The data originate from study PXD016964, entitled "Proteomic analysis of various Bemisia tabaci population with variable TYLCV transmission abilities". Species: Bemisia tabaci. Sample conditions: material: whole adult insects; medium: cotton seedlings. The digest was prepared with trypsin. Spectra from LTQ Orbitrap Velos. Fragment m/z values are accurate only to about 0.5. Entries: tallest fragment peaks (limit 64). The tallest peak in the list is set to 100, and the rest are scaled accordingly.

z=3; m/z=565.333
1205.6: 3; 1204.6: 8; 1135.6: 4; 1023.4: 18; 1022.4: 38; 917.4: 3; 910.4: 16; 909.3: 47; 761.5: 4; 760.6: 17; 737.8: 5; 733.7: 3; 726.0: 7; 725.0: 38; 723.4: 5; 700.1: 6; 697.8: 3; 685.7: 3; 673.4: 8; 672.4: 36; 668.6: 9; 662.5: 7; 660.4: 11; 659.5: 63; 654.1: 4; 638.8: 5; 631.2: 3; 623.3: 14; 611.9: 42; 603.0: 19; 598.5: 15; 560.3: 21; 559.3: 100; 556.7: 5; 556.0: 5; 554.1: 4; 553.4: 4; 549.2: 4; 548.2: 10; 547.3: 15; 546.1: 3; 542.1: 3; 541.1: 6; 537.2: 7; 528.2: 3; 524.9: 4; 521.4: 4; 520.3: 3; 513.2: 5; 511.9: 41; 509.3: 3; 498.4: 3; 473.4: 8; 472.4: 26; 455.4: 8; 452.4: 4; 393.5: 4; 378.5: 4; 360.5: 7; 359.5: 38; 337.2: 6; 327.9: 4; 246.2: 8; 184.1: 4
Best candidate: LPLVNDAGELISLIAR - high
Chemical formula: C76H132N20O23 | Intensity explained: 73% | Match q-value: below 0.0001 | Protein match: Inosine-5'-monophosphate dehydrogenase (BEMITA_LOCUS347, A0A7S5HG01) | Taxon: Bemisia tabaci | Order not fixed by the main ion series: L1-N5, D6-A7, G8-E9
Ions assigned:
246.2	y2
359.5	y3
360.5	y3 13C
472.4	y4
473.4	y4 13C
511.9	b10^2
520.3	b5-NH3
537.2	b5
559.3	y5
560.3	y5 13C
603.0	b12-H2O^2
611.9	b12^2
659.5	b13-H2O^2
668.6	b13^2
672.4	y6
673.4	y6 13C
723.4	b7
725.0	b14^2
760.6	b15^2
909.3	b9
910.4	b9 13C
1022.4	b10
1023.4	b10 13C
1135.6	b11